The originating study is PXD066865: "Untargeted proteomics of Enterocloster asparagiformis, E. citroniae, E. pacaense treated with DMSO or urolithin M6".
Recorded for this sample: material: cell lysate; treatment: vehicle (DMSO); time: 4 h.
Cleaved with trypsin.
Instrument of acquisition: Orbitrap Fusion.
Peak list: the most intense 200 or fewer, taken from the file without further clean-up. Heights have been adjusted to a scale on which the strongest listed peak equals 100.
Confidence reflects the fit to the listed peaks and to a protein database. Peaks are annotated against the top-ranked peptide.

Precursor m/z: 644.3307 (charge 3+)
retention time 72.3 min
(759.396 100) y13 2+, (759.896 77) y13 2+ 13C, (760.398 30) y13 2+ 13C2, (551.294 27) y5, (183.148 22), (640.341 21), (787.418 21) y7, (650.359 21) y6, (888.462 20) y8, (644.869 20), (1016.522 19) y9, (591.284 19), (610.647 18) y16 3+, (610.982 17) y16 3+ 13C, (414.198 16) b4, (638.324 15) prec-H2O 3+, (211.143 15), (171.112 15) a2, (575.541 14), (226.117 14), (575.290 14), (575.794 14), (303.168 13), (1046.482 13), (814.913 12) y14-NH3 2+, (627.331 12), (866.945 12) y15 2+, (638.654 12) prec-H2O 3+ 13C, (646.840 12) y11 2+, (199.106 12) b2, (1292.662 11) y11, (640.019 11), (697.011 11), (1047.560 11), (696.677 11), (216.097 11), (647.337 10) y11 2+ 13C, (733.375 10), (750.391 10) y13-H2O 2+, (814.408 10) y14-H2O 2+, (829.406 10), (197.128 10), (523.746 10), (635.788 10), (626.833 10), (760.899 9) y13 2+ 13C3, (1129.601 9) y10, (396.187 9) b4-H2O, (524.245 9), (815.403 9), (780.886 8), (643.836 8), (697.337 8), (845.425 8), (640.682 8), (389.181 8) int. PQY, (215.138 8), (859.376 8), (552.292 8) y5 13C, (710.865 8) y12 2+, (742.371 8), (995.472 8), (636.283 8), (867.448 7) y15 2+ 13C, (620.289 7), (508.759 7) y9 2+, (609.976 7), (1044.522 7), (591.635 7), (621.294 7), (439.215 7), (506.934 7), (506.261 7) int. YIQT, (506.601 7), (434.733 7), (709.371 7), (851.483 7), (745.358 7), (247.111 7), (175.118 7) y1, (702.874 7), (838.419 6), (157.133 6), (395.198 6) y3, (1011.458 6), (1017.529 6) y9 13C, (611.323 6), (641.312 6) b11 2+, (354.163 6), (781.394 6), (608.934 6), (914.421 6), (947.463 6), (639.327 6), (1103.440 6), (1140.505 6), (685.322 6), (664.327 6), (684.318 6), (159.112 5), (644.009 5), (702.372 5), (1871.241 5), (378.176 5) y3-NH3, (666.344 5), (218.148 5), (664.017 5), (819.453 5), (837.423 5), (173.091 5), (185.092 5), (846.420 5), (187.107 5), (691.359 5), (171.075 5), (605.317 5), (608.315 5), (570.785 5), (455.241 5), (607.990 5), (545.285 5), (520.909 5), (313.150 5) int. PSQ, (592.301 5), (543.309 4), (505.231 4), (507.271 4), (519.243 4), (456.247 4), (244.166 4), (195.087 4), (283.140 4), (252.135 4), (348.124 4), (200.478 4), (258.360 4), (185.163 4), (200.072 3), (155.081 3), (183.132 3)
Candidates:
1) TPSQPQYIQTHVGVGYR | confident, 99%
Modified residues: none
Elemental formula: C86H131N25O26
Precursor mass error: +0.3 ppm
Matched intensity: 44%
Cleavages seen: 13 of 16
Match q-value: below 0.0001
Protein match: Stage 0 sporulation protein A homolog (ABID13_000523, A0A3E2VJD6)
Neutral mass: 1929.970 Da